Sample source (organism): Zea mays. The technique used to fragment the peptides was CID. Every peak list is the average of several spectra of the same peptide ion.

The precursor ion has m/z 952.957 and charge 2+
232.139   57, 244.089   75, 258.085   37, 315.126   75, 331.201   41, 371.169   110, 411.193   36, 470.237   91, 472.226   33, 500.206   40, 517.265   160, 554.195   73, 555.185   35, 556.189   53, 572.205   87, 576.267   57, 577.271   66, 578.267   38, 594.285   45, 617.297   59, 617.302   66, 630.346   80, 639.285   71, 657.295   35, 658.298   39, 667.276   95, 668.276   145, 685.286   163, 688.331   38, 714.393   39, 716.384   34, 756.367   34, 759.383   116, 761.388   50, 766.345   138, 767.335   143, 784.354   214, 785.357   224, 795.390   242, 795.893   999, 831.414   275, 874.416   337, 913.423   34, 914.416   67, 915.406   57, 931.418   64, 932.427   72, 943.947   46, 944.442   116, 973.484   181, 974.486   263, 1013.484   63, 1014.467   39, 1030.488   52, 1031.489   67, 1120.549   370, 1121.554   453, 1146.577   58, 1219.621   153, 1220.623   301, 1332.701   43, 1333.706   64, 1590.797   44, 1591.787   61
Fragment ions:
232.139	y2
331.201	y3
517.265	y5
630.346	y6
759.383	y7
874.416	y8
973.484	y9
1120.549	y10
1219.621	y11
1332.701	y12
795.390	y14²⁺
785.357	b7
932.427	b8
1031.489	b9
555.185	b5-H2O
668.276	b6-H2O
767.335	b7-H2O
914.416	b8-H2O
915.406	b8-NH3
1013.484	b9-H2O
1014.467	b9-NH3
943.947	prec-H2O²⁺
944.442	prec-NH3²⁺
371.169	int(PC(cam)I)
470.237	int(PC(cam)IV)
617.302	int(PC(cam)IVF)
1121.554	y10+i
1333.706	y12+i
ID: EN(deam)APC(cam)IVFVDEIDAVGR - 99%
Formula: C82H129N21O29S | Calculated monoisotopic mass: 1903.8986 Da | Matched intensity: 48% | Bonds covered: 11 of 16 | Order not fixed by the main ion series: E1-A3, P4-C5, D13-A14, G16-R17